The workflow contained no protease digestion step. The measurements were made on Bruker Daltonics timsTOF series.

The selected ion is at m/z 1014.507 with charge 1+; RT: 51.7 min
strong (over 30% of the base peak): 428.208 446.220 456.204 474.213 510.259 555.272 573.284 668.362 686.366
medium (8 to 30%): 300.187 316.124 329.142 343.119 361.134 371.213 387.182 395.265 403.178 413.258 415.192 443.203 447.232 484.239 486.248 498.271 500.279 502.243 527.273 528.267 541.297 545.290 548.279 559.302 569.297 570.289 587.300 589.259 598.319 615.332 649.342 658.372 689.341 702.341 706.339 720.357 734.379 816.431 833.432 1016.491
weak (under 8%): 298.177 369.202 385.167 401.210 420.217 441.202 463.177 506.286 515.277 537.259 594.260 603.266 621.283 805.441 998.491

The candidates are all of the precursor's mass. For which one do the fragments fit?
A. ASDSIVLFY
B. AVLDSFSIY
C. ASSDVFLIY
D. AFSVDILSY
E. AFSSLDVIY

ASDSIVLFY, option A. Matched b and y ions per candidate: 7 for A, 3 for B, 3 for C, 1 for D and 3 for E.

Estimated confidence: high, 99%
Annotated peaks:
- 573.284: b6
- 474.213: b5
- 456.204: b5-H2O
- 686.366: b7
- 555.272: b6-H2O
- 668.362: b7-H2O
- 446.220: a5
- 361.134: b4
- 343.119: b4-H2O
- 545.290: a6
- 541.297: y4
- 833.432: b8
- 329.142: y2
- 403.178: internal-SDSI
- 658.372: a7
- 300.187: internal-SIV
- 805.441: a8